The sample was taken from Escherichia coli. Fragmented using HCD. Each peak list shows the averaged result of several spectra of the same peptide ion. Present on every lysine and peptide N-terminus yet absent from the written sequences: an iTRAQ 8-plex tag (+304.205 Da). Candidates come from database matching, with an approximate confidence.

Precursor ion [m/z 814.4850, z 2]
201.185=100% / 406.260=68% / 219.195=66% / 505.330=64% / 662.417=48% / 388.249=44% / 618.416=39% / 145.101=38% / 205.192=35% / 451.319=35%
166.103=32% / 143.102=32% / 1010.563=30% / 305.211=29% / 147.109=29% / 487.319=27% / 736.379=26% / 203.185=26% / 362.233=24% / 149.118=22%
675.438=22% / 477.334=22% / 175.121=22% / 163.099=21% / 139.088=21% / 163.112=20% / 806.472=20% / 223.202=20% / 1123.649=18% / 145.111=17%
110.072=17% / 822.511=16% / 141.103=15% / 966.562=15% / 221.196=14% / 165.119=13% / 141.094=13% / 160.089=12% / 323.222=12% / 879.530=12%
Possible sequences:
1) TVIGFGSPNK: 0.99
Formula: C60[13C]14H122N18[15N]2O20; Calculated mass: 1626.9555 Da; Share of listed intensity explained: 40%; Bond coverage: 8 of 9; From protein: Transketolase 2 (tktB, P33570)
Peak annotations: 451.319 y1; 662.417 y3; 806.472 y5; 1010.563 y7; 1123.649 y8; 406.260 b1; 505.330 b2; 618.416 b3; 675.438 b4; 822.511 b5; 879.530 b6; 966.562 b7; 487.319 b2-H2O; 477.334 a2; 305.211 cleaved tag